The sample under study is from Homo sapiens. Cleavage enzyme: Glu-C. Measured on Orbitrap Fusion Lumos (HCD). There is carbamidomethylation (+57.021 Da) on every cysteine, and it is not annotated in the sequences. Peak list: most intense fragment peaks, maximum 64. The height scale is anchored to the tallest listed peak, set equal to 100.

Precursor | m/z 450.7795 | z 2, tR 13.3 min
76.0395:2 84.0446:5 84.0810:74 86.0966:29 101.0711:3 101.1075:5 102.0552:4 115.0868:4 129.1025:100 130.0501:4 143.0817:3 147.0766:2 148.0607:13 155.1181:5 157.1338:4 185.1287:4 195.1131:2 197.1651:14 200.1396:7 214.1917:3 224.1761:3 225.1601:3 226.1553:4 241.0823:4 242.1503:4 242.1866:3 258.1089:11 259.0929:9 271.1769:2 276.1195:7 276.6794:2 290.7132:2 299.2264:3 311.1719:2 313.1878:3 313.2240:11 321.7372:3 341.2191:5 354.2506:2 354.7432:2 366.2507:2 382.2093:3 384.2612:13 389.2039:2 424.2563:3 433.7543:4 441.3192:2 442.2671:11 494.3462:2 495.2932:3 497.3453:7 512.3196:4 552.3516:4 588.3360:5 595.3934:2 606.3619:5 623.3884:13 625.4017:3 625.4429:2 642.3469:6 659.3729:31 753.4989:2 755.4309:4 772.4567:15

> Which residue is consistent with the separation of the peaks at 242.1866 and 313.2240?
A residue mass of 71.0371, that of alanine (A), matches the observed gap of 71.0374.

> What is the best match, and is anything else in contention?
KIAKALQE (confidence 0.99)

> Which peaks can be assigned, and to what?
  84.04 E-H2O immonium
  84.08 K-NH3 immonium
  86.10 L/I immonium
  101.07 Q immonium
  101.11 a1+
  102.06 E immonium
  130.05 y1-H2O+
  148.06 y1+
  214.19 a2+
  224.18 b2-H2O+
  225.16 b2-NH3+
  242.19 b2+
  258.11 y2-H2O+
  259.09 y2-NH3+
  271.18 int(AKA)
  276.12 y2+
  313.19 int(ALQ)
  313.22 b3+
  384.26 int(IAKA)
  389.20 y3+
  441.32 b4+
  442.27 prec-NH3++
  494.35 b5-H2O+
  588.34 y5+
  625.44 b6+
  642.35 y6-NH3+
  659.37 y6+
  753.50 b7+
  755.43 y7-NH3+
  772.46 y7+

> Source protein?
Probable ATP-dependent RNA helicase DDX27 (DDX27, Q96GQ7), residues 632 to 639.

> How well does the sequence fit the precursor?
Error +0.5 ppm vs. calculated m/z 450.7793.

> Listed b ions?
b2, b3, b4, b6 and b7.

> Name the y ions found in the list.
y1, y2, y3, y5, y6 and y7.